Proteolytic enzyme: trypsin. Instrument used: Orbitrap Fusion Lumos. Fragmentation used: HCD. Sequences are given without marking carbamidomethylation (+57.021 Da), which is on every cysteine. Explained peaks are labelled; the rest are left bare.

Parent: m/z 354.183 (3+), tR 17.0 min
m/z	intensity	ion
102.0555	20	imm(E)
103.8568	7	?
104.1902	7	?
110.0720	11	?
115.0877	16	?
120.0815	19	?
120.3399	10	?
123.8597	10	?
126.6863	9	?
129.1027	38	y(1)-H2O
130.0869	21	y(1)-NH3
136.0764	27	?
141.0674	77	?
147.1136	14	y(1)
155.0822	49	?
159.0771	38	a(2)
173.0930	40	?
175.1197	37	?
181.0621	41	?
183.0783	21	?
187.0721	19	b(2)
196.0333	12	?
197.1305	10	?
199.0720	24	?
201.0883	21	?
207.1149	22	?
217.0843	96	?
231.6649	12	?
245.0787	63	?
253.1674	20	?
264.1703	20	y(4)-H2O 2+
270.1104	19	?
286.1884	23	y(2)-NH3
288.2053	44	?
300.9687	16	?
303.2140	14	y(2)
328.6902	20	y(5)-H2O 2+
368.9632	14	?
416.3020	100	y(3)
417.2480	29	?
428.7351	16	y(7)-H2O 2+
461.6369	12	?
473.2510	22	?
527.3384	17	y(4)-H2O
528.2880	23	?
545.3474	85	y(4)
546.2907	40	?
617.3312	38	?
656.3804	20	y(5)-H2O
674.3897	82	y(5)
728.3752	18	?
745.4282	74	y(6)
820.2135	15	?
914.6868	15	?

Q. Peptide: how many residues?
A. 9 amino acid residues.

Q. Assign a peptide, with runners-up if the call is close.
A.
- ADEAEELRK | near certain

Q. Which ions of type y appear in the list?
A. y1, y2, y3, y4, y5 and y6.